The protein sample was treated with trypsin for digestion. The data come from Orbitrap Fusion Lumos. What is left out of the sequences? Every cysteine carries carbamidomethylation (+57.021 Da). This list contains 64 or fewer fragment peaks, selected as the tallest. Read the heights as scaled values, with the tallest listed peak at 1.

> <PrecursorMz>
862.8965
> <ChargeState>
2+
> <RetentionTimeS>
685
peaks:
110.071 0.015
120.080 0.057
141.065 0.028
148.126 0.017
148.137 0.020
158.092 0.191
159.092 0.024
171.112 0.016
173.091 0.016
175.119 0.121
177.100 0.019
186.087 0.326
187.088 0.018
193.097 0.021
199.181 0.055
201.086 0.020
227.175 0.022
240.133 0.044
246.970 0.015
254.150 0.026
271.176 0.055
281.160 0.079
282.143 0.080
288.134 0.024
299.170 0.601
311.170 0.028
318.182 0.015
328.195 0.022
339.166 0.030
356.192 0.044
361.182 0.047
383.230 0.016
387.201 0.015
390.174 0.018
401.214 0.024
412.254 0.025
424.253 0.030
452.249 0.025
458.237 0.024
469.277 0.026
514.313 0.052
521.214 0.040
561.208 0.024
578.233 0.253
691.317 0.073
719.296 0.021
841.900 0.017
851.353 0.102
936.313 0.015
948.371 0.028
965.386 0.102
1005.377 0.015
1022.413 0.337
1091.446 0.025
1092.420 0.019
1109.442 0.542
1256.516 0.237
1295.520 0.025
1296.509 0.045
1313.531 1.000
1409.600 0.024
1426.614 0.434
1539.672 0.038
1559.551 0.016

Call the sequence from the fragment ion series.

The precursor at m/z 862.8965 with charge 2+ has a neutral mass of 1723.778 Da.

y ions, from the C-terminus, starting at water plus a proton (19.018):
y1 175.119: +156.101 = R
y(n) 361.182: +186.063 = perhaps W, or A + D, or E + G (order unknown)
y(n) 521.214: +160.032 = C(+57.02)
y(n) 578.233: +57.019 = G
y(n) 691.317: +113.084 = L/I
y(n) 851.353: +160.036 = C(+57.02)
y(n) 965.386: +114.033 = N
y(n) 1022.413: +57.027 = G
y(n) 1109.442: +87.029 = S
y(n) 1256.516: +147.074 = F
y(n) 1313.531: +57.015 = G
y(n) 1426.614: +113.083 = L/I
Last y ion to MH+: 298.17 = a gap, not read here

b ladder as read from the N-terminus, with a proton (1.007) as the base:
b2 186.087: +185.080 = perhaps A + N, or G + Q (order unknown)
b3 299.170: +113.083 = L/I
b4 412.254: +113.084 = L/I
b5 469.277: +57.023 = G

Sequence with mass gaps: (185.080 Da)LLGFSGNCLGC(186.063 Da)R. L is written for L/I.

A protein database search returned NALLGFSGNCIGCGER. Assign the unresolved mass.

185.080 Da is NA, whose residues add up to 185.080.
186.063 Da is GE, whose residues add up to 186.064.
Its calculated mass is 1723.777 Da, and the precursor gives 1723.778.

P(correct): 99%
Ions assigned: 120.080 imm. F; 158.092 a2; 171.112 int(LG); 175.119 y1; 186.087 b2; 199.181 int(LL-CO); 227.175 int(LL); 271.176 a3; 281.160 b3-H2O; 282.143 b3-NH3; 299.170 b3; 318.182 int(LGF); 361.182 y3; 412.254 b4; 452.249 b5-NH3; 469.277 b5; 521.214 y4; 561.208 y5-NH3; 578.233 y5; 691.317 y6; 851.353 y7; 948.371 y8-NH3; 965.386 y8; 1005.377 y9-NH3; 1022.413 y9; 1092.420 y10-NH3; 1109.442 y10; 1256.516 y11; 1295.520 y12-H2O; 1296.509 y12-NH3; 1313.531 y12; 1409.600 y13-NH3; 1426.614 y13